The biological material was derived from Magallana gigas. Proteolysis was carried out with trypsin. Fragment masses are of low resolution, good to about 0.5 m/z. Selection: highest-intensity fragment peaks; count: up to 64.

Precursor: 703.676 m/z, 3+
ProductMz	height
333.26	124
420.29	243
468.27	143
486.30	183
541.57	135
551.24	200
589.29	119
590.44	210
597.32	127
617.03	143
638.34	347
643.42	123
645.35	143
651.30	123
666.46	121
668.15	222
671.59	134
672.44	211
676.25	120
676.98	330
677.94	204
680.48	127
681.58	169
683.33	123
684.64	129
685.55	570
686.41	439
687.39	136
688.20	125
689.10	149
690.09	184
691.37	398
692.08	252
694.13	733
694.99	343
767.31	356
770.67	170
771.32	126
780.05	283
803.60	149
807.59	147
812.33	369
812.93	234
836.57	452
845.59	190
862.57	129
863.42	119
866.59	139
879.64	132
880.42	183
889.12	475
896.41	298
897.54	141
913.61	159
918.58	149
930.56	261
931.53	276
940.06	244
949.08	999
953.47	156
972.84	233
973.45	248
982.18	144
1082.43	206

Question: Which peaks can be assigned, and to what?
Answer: 333.26 (y3) | 420.29 (y4) | 551.24 (y5) | 638.34 (y6) | 767.31 (y7) | 896.41 (y8) | 812.33 (y14++) | 913.61 (y16++) | 949.08 (y17++) | 486.30 (b5) | 953.47 (b9) | 780.05 (b14++) | 845.59 (b15++) | 889.12 (b16++) | 982.18 (b18++) | 836.57 (b15-H2O++) | 468.27 (b5-H2O or b9-H2O++) | 897.54 (y8 isotope)

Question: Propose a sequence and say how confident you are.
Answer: IVATTPELQEMEESMSSVK (0.99)

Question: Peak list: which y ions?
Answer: y3, y4, y5, y6, y7, y8, y14, y16 and y17.